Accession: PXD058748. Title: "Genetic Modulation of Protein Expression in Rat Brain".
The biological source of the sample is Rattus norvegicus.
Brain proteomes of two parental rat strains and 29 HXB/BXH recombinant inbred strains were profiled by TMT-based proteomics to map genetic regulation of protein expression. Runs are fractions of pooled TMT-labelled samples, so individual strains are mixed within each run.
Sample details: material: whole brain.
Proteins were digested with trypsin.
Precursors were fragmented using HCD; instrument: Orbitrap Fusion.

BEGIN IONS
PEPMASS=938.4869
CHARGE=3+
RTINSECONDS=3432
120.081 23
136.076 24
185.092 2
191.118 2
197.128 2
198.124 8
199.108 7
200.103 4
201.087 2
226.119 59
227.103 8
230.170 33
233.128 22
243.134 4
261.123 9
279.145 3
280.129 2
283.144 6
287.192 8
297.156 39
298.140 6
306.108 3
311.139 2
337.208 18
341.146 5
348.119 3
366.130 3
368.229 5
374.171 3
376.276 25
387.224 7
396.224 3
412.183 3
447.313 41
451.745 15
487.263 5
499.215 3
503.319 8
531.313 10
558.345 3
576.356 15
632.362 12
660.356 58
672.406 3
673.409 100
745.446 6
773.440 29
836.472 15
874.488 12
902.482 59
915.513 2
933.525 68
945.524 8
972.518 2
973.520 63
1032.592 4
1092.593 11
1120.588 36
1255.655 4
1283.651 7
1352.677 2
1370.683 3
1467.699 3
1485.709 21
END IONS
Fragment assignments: y1 376.28, y2 447.31, y3 576.36, y4 673.41, y4++ 337.21, y5 836.47, y6 933.53, y7 1032.59, b1 287.19, b3 531.31, b4 660.36, b5 773.44, b6 902.48, b7 973.52, b8 1120.59, b9 1283.65, b10 1370.68, b11 1485.71, y3-H2O 558.35, y6-H2O 915.51, b10-H2O 1352.68, b11-H2O 1467.70, a3 503.32, a4 632.36, a5 745.45, a6 874.49, a7 945.52, a8 1092.59, a9 1255.66, int. VP 197.13, int. PQ-CO 198.12, int. PE-CO 199.11, int. QA 200.10, int. EA 201.09, int. PQ 226.12, int. PE 227.10, int. PY-CO 233.13, int. EL 243.13, int. PY 261.12, int. PEA-H2O 280.13, int. FY-CO 283.14, int. PQA 297.16, int. PEA 298.14, int. FY 311.14, int. DPQ 341.15, int. YSD-H2O 348.12, int. YSD 366.13, int. PFE 374.17, int. PQAV 396.22, int. DPQA 412.18, immonium F 120.08, immonium Y 136.08, intact tag 230.17
Shortlist:
* (+229.16)-GPFELEAFYSDPQAVPYPEAK(+229.16) (99%)
Mods: a TMT 6/10/11-plex tag on the N-terminus and a TMT 6/10/11-plex tag on K21
Elemental formula: C127[13C]8H195N25[15N]2O38
Theoretical neutral mass: 2812.4365 Da
Precursor error: +0.8 ppm
Intensity explained: 95%
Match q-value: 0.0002
From protein: Heat shock protein 105 kDa (Hsph1, Q66HA8)
Protein positions: 438-458
Species: Rattus norvegicus
Order not fixed by the main ion series: P2-F3, P12-A14